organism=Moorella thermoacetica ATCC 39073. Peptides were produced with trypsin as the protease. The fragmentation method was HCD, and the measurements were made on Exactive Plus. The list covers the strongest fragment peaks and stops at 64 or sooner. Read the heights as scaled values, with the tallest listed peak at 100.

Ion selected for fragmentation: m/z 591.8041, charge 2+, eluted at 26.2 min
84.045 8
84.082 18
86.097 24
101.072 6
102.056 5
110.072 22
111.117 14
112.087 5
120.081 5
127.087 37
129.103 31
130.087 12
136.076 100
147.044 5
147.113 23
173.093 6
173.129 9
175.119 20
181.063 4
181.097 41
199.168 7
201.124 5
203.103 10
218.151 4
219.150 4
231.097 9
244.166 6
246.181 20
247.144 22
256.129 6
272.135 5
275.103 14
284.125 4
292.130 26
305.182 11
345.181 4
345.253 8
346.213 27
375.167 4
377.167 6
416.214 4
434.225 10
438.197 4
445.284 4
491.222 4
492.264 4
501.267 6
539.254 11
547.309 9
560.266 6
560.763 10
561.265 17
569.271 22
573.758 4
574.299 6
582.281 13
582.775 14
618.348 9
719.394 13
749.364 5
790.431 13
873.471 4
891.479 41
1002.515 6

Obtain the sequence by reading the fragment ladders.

The neutral mass of the precursor (m/z 591.8041, 2+) is 1181.594 Da.

In the y series, reading runs from the C-terminus and begins at water plus a proton (19.018):
y1 147.113: +128.095 = K
y2 218.151: +71.038 = A
y3 305.182: +87.031 = S
y4 434.225: +129.043 = E
y5 547.309: +113.084 = L/I
y6 618.348: +71.039 = A
y7 719.394: +101.046 = T
y8 790.431: +71.037 = A
y9 891.479: +101.048 = T
From the end of the y ladder to the whole peptide (MH+): 291.12 = possibly Q + Y

From these steps alone: {291.12}TATALESAK. Each L may be isoleucine.

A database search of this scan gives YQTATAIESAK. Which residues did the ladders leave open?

YQ accounts for the 291.12 gap (calc. 291.122).
The whole peptide comes to 1181.593 Da, against 1181.594 measured.

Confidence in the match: 99%
Marked peaks: 84.045 (Imm-E-H2O); 84.082 (Imm-K-NH3); 86.097 (Imm-L/I); 101.072 (Imm-Q); 102.056 (Imm-E); 129.103 (y1-H2O); 130.087 (y1-NH3); 136.076 (Imm-Y); 147.113 (y1); 173.093 (internal TA); 201.124 (y2-NH3); 218.151 (y2); 275.103 (b2-NH3); 292.130 (b2); 305.182 (y3); 375.167 (b3-H2O); 416.214 (y4-H2O); 434.225 (y4); 501.267 (y10-H2O++); 547.309 (y5); 618.348 (y6); 719.394 (y7); 790.431 (y8); 873.471 (y9-H2O); 891.479 (y9); 1002.515 (y10-NH3)